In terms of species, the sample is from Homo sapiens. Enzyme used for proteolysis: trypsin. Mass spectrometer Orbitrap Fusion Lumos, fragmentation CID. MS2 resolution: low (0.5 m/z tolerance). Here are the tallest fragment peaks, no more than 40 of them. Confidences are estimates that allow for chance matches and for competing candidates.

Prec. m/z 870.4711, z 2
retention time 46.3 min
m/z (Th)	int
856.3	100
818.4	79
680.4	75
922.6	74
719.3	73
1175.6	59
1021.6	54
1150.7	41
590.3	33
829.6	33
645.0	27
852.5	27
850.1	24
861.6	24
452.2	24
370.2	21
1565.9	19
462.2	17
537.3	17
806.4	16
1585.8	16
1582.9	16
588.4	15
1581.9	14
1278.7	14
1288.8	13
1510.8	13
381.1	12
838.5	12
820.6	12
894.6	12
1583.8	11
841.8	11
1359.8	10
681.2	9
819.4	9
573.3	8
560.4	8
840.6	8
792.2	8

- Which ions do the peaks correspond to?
  462.2 = y4+, 590.3 = y5+, 719.3 = y6+, 818.4 = y7+, 1175.6 = y8+, 588.4 = y8++, 1288.8 = y9+, 645.0 = y9++, 1359.8 = y10+, 680.4 = y10++, 381.1 = b1+, 452.2 = b2+, 922.6 = b4+, 1021.6 = b5+, 1150.7 = b6+, 1278.7 = b7+, 1565.9 = b10+, 573.3 = y5-NH3+, 537.3 = a3+, 894.6 = a4+, 861.6 = p-H2O++, 819.4 = y7+ isotope

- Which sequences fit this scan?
  (+229.16)-C(+47.98)AIK(+229.16)VEQSAER, probability 0.90

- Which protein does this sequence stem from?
  AP-1 complex subunit beta-1 (AP1B1, Q10567), residues 380 to 390 (other genes whose proteins hold it: 1).

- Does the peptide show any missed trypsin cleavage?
  n = 1; after K4.

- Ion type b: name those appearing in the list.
  b1, b2, b4, b5, b6, b7 and b10.

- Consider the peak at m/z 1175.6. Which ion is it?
  m/z 1175.6, ion y8+, the last 8 residues (KVEQSAER), charge 1+.